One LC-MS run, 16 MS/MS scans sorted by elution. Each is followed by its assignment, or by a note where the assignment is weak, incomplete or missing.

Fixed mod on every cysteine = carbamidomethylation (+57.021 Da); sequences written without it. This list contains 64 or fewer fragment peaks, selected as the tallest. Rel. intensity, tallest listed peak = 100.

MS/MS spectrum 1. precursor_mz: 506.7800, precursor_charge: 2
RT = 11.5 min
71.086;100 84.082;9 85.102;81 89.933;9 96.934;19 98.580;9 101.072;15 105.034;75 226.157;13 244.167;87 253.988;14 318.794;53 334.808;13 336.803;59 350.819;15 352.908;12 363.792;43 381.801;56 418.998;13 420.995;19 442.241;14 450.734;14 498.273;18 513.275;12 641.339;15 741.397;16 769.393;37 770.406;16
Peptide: RGVEAQQPK
Chance of being right: 0.80
Competing matches: something unlisted - 0.20
Marked peaks: imm K-NH3 84.08, imm Q 101.07, y2 244.17, b4 442.24, precursor-NH3++ 498.27, b5 513.28, b6 641.34, a7 741.40, b7 769.39

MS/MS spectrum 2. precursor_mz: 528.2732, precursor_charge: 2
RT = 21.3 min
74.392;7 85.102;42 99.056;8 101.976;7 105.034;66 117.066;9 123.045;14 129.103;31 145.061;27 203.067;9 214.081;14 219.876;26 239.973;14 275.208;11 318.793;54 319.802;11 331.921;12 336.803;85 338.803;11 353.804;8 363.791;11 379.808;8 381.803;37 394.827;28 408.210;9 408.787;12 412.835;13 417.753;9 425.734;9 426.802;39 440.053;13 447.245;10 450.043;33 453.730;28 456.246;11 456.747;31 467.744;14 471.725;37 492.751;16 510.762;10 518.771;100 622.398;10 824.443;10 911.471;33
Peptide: no peptide assigned

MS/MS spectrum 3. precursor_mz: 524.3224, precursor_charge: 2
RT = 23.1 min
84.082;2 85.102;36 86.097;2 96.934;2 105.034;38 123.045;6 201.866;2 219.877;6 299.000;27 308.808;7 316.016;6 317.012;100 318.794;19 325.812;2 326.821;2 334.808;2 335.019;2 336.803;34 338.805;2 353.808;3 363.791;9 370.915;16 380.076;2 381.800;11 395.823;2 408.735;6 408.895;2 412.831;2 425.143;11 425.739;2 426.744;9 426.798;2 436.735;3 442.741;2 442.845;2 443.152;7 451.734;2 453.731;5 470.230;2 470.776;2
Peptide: none found

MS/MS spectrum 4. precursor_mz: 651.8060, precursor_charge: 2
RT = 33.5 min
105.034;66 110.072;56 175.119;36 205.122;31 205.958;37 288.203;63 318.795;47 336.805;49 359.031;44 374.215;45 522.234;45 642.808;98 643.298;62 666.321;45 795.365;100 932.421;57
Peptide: ELQHEYEAQR
Chance of being right: 0.90
Competing matches: none
Marked peaks: imm H 110.07, y1 175.12, y3 374.22, y8-NH3++ 522.23, precursor-H2O++ 642.81, precursor-NH3++ 643.30, y5 666.32, y6 795.37, y7 932.42

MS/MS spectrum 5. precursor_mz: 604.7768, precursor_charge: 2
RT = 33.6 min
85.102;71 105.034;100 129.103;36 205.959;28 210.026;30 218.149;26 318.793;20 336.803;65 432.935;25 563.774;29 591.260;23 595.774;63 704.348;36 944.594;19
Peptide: QQTM[Oxidation]LEDEAK
Chance of being right: 0.90
Competing matches: none
Marked peaks: y1-H2O 129.10, y2 218.15, y5 591.26, precursor-H2O++ 595.77, y6 704.35

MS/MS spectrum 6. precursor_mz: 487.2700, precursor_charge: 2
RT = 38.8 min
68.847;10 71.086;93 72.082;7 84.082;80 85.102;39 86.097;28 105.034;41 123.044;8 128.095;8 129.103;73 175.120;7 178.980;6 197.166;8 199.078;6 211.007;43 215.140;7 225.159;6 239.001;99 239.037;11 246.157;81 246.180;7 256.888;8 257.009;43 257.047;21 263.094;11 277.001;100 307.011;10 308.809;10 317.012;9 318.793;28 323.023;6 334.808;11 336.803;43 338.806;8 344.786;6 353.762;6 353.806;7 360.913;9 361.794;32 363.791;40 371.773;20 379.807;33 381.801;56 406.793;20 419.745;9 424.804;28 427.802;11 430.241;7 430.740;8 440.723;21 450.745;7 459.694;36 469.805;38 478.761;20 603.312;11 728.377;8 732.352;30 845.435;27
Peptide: KLEELDAR
Chance of being right: 0.85
Competing matches: something unlisted - 0.15
Marked peaks: imm K-NH3 84.08, imm L/I 86.10, y1 175.12, b2-NH3 225.16, y2 246.16, precursor-NH3++ 478.76, y5 603.31, b6 728.38, y6 732.35, y7 845.44

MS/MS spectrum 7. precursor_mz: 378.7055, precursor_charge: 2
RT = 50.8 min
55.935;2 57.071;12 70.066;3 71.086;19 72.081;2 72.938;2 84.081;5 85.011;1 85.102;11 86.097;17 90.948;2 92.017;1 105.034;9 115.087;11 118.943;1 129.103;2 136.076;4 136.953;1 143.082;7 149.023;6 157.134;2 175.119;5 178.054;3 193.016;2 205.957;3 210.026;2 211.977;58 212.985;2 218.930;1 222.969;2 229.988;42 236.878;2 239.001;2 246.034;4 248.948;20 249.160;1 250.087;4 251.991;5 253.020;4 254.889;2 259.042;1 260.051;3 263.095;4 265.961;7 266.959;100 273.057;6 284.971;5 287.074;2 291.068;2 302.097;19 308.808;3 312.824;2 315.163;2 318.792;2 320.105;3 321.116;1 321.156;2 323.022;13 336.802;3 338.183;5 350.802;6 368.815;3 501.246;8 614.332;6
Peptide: no reliable match

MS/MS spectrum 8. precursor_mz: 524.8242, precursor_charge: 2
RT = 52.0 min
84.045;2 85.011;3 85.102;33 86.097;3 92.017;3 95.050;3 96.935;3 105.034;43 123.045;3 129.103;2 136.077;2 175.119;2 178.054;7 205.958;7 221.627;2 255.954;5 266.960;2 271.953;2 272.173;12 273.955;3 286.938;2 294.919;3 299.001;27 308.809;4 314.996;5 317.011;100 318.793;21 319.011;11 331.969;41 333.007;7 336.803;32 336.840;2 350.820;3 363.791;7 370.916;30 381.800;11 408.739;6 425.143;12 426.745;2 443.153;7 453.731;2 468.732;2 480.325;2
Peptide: not identified

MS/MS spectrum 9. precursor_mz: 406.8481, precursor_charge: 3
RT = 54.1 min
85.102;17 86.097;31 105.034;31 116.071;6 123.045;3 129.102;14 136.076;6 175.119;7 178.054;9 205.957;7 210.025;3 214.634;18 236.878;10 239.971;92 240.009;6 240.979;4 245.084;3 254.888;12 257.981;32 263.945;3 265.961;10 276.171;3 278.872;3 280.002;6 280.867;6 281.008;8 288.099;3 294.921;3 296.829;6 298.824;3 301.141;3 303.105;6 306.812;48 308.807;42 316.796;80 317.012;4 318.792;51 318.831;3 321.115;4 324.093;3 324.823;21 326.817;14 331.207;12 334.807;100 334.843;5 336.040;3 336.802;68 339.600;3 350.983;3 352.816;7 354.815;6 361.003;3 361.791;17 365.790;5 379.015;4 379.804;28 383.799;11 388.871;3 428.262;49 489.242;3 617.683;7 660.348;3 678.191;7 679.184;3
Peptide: no peptide assigned

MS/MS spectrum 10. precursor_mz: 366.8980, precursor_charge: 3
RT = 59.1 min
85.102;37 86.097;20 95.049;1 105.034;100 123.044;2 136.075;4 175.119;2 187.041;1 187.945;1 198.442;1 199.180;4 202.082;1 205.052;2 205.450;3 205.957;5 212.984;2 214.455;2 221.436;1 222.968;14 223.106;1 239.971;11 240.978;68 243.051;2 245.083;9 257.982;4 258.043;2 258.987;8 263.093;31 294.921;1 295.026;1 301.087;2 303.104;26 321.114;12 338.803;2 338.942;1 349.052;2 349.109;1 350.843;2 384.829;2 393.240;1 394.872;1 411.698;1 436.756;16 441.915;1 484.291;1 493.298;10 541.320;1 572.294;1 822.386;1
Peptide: LLSNLQVRR
Chance of being right: 0.55
Competing matches: something unlisted - 0.45
Marked peaks: imm L/I 86.10, y1 175.12, a2 199.18, y6++ 393.24, y7++ 436.76, y8-H2O++ 484.29, y8++ 493.30, y4-NH3 541.32

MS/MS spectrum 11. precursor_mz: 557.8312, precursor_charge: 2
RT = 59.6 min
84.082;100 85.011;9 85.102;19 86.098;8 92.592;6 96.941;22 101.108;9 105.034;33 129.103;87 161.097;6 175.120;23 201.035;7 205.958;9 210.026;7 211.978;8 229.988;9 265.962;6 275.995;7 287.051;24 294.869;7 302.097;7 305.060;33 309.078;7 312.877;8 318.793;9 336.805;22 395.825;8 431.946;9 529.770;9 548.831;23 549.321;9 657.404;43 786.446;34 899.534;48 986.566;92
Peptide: KSLEVNGLVR
Chance of being right: 0.95
Competing matches: none
Marked peaks: imm K-NH3 84.08, imm L/I 86.10, a1 101.11, y1 175.12, precursor-H2O++ 548.83, precursor-NH3++ 549.32, y6 657.40, y7 786.45, y8 899.53, y9 986.57

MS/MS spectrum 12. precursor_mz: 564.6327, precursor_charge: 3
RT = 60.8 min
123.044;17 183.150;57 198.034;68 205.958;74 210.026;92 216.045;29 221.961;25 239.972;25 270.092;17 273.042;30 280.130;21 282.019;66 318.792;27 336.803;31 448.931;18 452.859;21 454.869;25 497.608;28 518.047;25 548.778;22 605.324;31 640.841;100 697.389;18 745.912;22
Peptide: EAPLALAEVHRGNEGK with an M+1 precursor
Chance of being right: 0.90
Competing matches: none
Marked peaks: b3-H2O 280.13, y14+++ 497.61, y10++ 548.78, y11++ 605.32, y12++ 640.84, y13++ 697.39, y14++ 745.91

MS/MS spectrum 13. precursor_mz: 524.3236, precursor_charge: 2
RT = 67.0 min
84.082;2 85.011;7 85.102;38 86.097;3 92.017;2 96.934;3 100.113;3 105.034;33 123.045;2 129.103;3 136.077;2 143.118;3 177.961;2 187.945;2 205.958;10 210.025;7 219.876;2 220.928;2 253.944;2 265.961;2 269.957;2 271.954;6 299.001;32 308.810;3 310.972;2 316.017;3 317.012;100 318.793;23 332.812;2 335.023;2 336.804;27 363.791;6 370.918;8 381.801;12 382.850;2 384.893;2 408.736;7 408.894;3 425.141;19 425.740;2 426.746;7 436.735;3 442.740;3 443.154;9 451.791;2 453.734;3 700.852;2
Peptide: unidentified

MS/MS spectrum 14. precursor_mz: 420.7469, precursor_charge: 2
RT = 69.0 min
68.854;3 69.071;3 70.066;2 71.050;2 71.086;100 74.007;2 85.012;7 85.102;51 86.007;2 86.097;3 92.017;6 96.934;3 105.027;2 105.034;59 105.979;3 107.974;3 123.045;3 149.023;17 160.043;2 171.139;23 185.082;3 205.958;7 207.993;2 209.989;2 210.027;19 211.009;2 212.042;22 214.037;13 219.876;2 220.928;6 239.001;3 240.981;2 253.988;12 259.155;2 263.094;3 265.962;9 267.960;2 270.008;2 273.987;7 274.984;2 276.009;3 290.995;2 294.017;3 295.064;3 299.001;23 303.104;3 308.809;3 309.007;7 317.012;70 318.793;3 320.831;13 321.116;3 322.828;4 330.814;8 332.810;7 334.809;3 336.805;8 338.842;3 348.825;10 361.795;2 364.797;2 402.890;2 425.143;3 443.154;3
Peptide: unidentified

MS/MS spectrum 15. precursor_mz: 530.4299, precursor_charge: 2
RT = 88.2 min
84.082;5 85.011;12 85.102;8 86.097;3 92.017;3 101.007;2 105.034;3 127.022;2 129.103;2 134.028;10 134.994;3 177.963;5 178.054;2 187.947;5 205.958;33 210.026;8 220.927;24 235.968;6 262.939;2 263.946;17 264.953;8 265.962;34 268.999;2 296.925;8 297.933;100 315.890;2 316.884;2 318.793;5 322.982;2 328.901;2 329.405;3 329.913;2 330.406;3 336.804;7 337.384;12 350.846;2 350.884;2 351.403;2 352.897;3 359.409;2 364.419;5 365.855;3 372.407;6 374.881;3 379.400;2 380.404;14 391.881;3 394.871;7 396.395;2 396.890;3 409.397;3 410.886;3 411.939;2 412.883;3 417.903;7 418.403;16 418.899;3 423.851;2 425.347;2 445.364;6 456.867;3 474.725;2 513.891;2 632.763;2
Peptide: no confident match

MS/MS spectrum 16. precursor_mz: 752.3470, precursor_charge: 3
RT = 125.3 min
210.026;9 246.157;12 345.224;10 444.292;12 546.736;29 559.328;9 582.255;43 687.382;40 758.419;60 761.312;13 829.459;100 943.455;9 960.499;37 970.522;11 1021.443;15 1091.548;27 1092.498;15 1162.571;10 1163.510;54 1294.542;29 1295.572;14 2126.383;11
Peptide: not identified
Some peaks fit a peptide that may have been co-isolated: ADRDESSPYAAMMAAQDVVAR [z=3] - y2 246.16, y3 345.22, y4 444.29, y6 687.38, y7 758.42, y9 960.50, y11 1162.57, b12 1294.54

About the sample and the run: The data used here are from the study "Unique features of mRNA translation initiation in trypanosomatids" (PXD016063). Species listed for the study: Leishmania tarentolae and Trypanosoma cruzi strain CL Brener. The study determines the cryo-EM structure of the 43S pre-initiation complex from Trypanosoma cruzi and compares features with mammals. Mass spectrometry identified the protein composition of purified initiation complexes, including a kinetoplastid-specific DDX60-like helicase. The protease here was trypsin. Source instrument: Q Exactive.